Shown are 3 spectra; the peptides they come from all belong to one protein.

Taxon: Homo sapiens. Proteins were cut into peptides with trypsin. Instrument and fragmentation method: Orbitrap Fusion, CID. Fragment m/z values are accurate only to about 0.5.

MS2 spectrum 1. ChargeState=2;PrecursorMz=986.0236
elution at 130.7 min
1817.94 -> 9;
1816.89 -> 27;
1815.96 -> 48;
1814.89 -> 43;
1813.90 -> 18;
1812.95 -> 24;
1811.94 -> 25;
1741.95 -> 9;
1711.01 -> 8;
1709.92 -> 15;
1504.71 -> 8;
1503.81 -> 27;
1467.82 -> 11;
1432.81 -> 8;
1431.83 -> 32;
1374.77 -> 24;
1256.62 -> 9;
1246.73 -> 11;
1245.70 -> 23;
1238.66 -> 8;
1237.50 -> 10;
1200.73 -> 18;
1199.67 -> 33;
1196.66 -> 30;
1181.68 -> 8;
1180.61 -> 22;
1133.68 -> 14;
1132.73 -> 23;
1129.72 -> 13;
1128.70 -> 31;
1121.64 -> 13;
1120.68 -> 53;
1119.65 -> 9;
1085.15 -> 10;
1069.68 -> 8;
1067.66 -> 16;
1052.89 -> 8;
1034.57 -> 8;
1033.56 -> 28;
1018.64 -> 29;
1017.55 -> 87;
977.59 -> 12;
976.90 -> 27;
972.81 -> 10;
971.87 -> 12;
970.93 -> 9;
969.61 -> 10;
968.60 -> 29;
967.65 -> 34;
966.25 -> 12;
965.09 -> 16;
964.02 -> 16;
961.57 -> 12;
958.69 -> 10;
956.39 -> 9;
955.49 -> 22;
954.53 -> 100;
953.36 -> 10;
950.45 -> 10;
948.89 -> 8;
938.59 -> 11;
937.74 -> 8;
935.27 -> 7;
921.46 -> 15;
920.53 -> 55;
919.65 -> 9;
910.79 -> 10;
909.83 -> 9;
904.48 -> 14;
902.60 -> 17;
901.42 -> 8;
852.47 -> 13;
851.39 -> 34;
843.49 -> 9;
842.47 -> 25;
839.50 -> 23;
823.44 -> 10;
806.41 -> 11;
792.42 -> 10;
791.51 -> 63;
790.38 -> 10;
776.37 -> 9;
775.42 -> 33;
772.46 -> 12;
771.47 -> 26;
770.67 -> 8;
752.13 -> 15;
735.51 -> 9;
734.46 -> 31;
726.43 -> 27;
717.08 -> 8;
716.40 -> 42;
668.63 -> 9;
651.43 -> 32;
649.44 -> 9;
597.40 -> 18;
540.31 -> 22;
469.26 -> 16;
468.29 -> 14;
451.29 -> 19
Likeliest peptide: [+304.2071]-YEEIDLETGILESR
Conf.: very high
Assigned peaks:
468.29: b1
597.40: b2
726.43: b3
775.42: y7
776.37: y7 iso1
839.50: b4
904.48: y8
954.53: b5
955.49: b5 iso1
1017.55: y9
1018.64: y9 iso1
1067.66: b6
1132.73: y10
1133.68: y10 iso1
1196.66: b7
1245.70: y11
1246.73: y11 iso1
1374.77: y12
1467.82: b10
1503.81: y13
1504.71: y13 iso1
1709.92: b12
1711.01: b12 iso1

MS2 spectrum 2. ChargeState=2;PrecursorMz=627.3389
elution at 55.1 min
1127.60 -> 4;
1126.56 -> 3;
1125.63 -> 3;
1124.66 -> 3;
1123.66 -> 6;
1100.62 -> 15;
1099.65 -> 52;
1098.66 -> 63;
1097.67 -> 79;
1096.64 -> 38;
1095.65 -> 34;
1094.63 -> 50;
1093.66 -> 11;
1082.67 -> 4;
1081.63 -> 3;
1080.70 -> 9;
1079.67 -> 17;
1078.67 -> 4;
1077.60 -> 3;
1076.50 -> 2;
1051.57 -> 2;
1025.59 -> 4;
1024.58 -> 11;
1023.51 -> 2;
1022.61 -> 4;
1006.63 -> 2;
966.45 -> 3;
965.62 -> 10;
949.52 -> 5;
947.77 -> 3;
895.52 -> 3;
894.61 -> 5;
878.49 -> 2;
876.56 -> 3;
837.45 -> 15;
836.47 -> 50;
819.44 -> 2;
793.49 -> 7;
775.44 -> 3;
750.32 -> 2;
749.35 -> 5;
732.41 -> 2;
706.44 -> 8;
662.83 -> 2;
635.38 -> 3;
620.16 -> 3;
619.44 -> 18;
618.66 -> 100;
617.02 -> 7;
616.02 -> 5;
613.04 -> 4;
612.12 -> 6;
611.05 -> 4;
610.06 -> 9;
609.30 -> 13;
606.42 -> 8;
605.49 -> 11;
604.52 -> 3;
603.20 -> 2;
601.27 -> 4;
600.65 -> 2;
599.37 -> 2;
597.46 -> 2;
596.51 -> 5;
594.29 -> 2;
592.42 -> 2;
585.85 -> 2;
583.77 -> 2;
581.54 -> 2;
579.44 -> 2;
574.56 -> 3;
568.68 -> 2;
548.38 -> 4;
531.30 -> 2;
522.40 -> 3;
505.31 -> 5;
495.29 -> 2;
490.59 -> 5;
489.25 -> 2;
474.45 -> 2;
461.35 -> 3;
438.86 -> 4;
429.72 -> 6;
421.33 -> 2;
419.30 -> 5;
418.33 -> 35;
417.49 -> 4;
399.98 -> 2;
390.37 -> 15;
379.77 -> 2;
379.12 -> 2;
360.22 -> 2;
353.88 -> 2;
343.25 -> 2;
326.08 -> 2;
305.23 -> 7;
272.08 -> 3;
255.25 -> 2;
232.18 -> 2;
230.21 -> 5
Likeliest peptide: [+304.2071]-ISNSSTANR
Conf.: very high
Assigned peaks:
360.22: y3
390.37: a1
418.33: b1
419.30: b1 iso1
461.35: y4
505.31: b2
548.38: y5
618.66: precursor-18^2
619.44: b3
635.38: y6
706.44: b4
749.35: y7
750.32: y7 iso1
775.44: b5-18
793.49: b5
819.44: y8-17
836.47: y8
837.45: y8 iso1
876.56: b6-18
894.61: b6
895.52: b6 iso1
965.62: b7
966.45: b7 iso1
1079.67: b8
1080.70: b8 iso1

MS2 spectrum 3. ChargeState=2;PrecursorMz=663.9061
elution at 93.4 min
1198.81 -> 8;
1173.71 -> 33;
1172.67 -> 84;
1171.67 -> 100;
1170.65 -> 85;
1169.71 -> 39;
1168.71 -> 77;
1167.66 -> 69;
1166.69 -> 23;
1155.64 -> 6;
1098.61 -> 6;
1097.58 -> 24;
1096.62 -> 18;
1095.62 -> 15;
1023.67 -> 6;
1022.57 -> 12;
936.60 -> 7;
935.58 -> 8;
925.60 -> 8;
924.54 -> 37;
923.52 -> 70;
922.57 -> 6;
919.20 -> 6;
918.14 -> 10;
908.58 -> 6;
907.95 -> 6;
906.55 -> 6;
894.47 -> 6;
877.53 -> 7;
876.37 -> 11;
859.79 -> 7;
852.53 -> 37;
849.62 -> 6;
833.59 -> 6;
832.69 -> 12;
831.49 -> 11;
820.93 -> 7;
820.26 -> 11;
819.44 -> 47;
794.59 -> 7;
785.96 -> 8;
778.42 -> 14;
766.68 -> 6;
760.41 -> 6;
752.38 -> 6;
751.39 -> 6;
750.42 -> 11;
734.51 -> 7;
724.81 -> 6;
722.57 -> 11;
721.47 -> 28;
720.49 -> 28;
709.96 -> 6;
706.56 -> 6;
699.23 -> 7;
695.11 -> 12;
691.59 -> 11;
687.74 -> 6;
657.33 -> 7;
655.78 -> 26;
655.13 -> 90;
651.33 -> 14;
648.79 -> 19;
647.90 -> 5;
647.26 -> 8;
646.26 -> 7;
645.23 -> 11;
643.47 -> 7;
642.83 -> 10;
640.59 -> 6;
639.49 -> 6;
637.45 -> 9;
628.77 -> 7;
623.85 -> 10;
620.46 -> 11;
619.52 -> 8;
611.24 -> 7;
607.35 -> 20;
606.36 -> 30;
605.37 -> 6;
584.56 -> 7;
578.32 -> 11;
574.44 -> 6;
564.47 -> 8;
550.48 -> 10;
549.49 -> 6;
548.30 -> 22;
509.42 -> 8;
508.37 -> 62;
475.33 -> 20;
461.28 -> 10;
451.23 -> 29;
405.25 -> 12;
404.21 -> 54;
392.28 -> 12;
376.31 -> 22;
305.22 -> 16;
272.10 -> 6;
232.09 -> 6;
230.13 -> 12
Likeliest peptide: [+304.2071]-VAMNVGK[+304.2071]
Conf.: very high
Assigned peaks:
376.31: a1
404.21: b1
405.25: b1 iso1
451.23: y1
475.33: b2
508.37: y2
509.42: y2 iso1
578.32: a3
606.36: b3
655.13: precursor-18^2
720.49: b4
721.47: y4
722.57: y4 iso1
819.44: b5
820.26: b5 iso1
852.53: y5
876.37: b6
877.53: b6 iso1
906.55: y6-17
923.52: y6
924.54: y6 iso1

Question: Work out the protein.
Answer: General transcription factor 3C polypeptide 1 (GTF3C1, Q12789).